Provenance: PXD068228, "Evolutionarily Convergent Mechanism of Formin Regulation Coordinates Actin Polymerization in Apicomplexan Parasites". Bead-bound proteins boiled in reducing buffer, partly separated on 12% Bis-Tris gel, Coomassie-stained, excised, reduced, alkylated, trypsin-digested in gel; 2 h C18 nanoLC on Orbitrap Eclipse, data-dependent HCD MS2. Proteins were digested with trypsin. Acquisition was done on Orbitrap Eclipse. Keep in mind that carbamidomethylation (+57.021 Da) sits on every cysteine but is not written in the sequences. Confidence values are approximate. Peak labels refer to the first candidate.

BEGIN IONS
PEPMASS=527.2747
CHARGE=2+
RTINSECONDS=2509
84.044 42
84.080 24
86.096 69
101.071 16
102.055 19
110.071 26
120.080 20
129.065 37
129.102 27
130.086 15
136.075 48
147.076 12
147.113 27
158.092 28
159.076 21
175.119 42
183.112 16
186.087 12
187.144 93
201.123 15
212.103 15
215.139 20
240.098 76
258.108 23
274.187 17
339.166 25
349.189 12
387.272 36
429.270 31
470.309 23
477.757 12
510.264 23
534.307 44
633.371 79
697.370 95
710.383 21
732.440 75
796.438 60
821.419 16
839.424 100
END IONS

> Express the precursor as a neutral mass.
It comes to 1052.535 Da, via (m/z − 1.00728) × 2.

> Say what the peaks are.
84.044 imm(E-18)
86.096 imm(L/I)
101.071 imm(Q)
102.055 a1
136.075 imm(Y)
158.092 y1-17
175.119 y1
240.098 b2-18
258.108 b2
274.187 y2
339.166 b3-18
349.189 y5(2+)
387.272 y3
470.309 y4-64
534.307 y4
633.371 y5-64
697.370 y5
732.440 y6-64
796.438 y6

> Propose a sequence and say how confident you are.
EQVYM[Oxidation]LVR
Estimated confidence: almost certain

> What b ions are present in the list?
b2.

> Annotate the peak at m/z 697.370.
m/z 697.370 represents y5, namely the last 5 residues (YMLVR), charge 1+.

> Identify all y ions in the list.
y1, y2, y3, y4, y5 and y6.

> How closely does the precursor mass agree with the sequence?
m/z (calc) = 527.2735; error = +2.3 ppm.